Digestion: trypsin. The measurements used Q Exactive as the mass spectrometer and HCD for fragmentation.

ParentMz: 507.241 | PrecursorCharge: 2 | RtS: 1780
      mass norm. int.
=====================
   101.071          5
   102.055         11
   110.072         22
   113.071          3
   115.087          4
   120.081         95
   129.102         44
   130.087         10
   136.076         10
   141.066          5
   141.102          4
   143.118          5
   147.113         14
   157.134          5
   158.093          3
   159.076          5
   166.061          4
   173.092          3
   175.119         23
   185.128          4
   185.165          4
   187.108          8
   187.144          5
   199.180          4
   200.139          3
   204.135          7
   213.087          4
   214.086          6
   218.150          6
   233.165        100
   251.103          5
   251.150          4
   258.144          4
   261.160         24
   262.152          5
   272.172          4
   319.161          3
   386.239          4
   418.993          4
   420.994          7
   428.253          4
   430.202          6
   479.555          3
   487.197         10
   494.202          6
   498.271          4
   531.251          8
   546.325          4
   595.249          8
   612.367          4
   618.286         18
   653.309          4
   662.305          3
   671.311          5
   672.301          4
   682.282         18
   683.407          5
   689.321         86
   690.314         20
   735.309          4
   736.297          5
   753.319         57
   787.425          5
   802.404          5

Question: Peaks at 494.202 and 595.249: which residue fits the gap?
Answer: Gap 101.047: threonine (T), residue mass 101.048.

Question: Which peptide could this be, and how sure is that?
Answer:
1. FIASTGM[Oxidation]DR (0.99)

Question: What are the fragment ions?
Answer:
233.165  a2
120.081  immonium F
689.321  y7-CH4SO
753.319  y7
261.160  b2
175.119  y1
682.282  y6
618.286  y6-CH4SO
531.251  y5-CH4SO
595.249  y5
430.202  y4-CH4SO
494.202  y4
159.076  int. AS
802.404  y8-CH4SO
736.297  y7-NH3
141.066  int. AS-H2O
157.134  int. IA-CO
735.309  y7-H2O
185.128  int. IA
158.093  y1-NH3

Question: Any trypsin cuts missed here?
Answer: No missed sites.

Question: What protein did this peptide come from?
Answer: Pre-mRNA-processing factor 19 (PRPF19, Q9UMS4), residues 489 to 497.

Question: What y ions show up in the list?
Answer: y1, y4, y5, y6 and y7.

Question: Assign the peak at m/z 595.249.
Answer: m/z 595.249: y5, the last 5 residues (TGMDR), charge 1+.